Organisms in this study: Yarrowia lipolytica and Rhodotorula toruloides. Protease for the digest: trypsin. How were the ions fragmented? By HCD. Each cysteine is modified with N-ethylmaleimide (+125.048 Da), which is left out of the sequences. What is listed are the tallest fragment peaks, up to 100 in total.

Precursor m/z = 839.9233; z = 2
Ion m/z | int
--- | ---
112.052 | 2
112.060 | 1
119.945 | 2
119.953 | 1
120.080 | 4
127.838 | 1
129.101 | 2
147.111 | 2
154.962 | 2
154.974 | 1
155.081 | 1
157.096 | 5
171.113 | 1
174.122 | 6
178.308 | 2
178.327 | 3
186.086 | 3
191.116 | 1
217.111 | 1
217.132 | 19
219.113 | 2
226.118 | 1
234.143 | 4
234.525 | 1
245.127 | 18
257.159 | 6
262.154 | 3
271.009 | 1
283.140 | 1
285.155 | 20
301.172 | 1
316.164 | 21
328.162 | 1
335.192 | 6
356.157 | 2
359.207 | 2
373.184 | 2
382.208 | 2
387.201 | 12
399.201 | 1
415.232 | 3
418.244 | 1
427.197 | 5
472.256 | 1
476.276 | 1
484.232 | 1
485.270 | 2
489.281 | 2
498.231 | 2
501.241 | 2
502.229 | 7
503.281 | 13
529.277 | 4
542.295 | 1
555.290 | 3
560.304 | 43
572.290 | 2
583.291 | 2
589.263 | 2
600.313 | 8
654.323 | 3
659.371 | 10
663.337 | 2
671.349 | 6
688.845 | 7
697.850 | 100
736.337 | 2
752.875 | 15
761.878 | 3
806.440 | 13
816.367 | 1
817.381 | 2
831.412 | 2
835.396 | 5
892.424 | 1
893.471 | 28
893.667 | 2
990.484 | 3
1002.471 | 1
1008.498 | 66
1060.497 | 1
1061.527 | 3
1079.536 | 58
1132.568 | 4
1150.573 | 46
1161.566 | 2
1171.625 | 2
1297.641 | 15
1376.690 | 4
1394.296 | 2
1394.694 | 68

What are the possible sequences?
VGQPFAADSFVGPATSK
How sure: 99%

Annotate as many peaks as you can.
- 120.080: imm(F)
- 129.101: a2
- 147.111: y1
- 155.081: internal GP
- 157.096: b2
- 186.086: internal GQ
- 191.116: internal FA-28
- 217.132: internal PF-28
- 219.113: internal FA
- 226.118: internal QP
- 234.143: y2
- 245.127: internal PF
- 257.159: a3
- 283.140: internal GQP
- 285.155: b3
- 316.164: internal PFA
- 335.192: y3
- 373.184: internal QPF
- 382.208: b4
- 387.201: internal PFAA
- 485.270: y5-18
- 502.229: internal PFAAD
- 503.281: y5
- 529.277: b5
- 542.295: y6-18
- 560.304: y6
- 583.291: b6-17
- 589.263: internal PFAADS
- 600.313: b6
- 654.323: b7-17
- 659.371: y7
- 671.349: b7
- 688.845: y14-18^2
- 697.850: y14^2
- 752.875: y15-18^2
- 761.878: y15^2
- 806.440: y8
- 831.412: precursor-17^2
- 893.471: y9
- 990.484: y10-18
- 1002.471: b10-18
- 1008.498: y10
- 1061.527: y11-18
- 1079.536: y11
- 1132.568: y12-18
- 1150.573: y12
- 1297.641: y13
- 1376.690: y14-18
- 1394.694: y14

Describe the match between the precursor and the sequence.
-2.5 ppm, based on a calculated m/z of 839.9254.

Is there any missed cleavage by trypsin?
None.

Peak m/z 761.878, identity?
m/z: 761.878 | Ion: y15^2 | Description: the last 15 residues (QPFAADSFVGPATSK), charge 2+

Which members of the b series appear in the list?
b2, b3, b4, b5, b6 and b7.